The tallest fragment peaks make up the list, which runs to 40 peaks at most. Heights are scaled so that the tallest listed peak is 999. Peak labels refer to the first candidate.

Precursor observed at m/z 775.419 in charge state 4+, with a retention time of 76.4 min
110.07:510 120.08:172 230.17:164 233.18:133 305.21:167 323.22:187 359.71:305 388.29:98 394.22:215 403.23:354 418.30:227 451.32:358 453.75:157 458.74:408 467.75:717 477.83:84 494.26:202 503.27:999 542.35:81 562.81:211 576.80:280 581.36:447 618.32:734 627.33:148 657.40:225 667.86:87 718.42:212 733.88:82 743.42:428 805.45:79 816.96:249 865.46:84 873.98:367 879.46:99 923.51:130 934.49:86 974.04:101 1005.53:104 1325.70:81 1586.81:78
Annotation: 503.27 b6^2+ | 618.32 b8-H2O^2+ | 467.75 b5^2+ | 110.07 immonium H | 581.36 b2 | 743.42 y8^2+ | 458.74 b5-H2O^2+ | 873.98 y10^2+ | 451.32 y1 | 403.23 b4^2+ | 359.71 b3^2+ | 576.80 b7^2+ | 816.96 y9^2+ | 418.30 b1 | 657.40 y6^2+ | 394.22 b4-H2O^2+ | 718.42 b3 | 494.26 b6-H2O^2+ | 120.08 immonium F | 305.21 whole tag | 627.33 b8^2+ | 923.51 y11^2+ | 1005.53 b6 | 974.04 y12^2+ | 667.86 b9-H2O^2+ | 934.49 b5 | 477.83 y3^2+ | 865.46 y10-NH3^2+ | 733.88 b10^2+ | 542.35 y4^2+ | 805.45 b4
Potential peptides:
  [TMTpro]-LYHSEAFTVNFGDTEEAK[TMTpro]K[TMTpro] (0.99)
Modified residues: a TMTpro tag on the N-terminus, a TMTpro tag on K18 and a TMTpro tag on K19 | Calculated monoisotopic mass: 3097.6542 Da | Backbone bonds with an ion: 15 of 18 | Organism: Homo sapiens | Neutral mass: 3097.647 Da | Stretches of unproven order: G12-D13, T14-E15, A17-K18

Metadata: The sample analysed here came from Homo sapiens. Enzyme used for proteolysis: trypsin. Instrument: Orbitrap Exploris 480; fragmentation: HCD.